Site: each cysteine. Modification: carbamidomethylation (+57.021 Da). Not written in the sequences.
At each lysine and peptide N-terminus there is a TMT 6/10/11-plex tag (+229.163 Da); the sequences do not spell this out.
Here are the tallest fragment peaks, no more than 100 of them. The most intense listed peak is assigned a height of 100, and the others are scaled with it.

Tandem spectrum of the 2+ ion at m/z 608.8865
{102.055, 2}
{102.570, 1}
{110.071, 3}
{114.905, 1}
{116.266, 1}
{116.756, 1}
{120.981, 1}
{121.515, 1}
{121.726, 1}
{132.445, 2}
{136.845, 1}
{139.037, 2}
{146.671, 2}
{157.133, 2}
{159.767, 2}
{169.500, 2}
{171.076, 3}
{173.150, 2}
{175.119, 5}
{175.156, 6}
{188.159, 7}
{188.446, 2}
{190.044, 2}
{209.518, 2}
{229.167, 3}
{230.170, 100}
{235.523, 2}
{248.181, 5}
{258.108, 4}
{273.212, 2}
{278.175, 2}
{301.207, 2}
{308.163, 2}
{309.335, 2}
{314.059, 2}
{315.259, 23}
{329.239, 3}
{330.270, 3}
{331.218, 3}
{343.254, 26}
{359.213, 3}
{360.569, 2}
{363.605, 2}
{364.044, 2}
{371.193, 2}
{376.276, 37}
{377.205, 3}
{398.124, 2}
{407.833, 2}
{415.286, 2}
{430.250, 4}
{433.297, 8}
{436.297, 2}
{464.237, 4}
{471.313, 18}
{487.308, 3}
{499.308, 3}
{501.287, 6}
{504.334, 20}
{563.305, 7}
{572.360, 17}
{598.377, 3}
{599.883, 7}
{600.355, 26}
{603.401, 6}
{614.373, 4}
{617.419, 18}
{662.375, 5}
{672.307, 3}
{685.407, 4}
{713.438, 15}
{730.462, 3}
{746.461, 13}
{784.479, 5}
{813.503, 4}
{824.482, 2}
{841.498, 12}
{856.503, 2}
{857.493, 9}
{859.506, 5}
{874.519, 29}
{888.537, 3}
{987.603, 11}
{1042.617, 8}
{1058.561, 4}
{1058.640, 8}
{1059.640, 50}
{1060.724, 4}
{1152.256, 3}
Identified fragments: y1+ +K (376.276), y2+ +Q (504.334), y3+ +L (617.419), y4+ +E (746.461), y6+ +AA (888.537), b1+ +V (329.239), b3+ +AA (471.313), b4+ +E (600.355), b5+ +L (713.438), b6+ +Q (841.498), y2-NH3+ (487.308), a4+ (572.360), a6+ (813.503), p-H2O++ (599.883), int(ELQ) (371.193), imm. E (102.055), intact tag (230.170)
ID: VAAELQK
Probability correct: 90%
Calculated monoisotopic mass: 1215.7593 Da
Intensity explained: 46%
Cleavages seen: 5 of 6
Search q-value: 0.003
Protein: Pseudouridylate synthase TRUB2, mitochondrial (Trub2, Q91WG3)
Organism: Mus musculus
Measured neutral mass: 1215.758 Da
Stretches of unproven order: none

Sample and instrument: Taxonomy: Mus musculus. The sample: strain: C57BL/6J; genotype: wild type. Cleavage enzyme: trypsin. Note that the instrument was Orbitrap Fusion Lumos.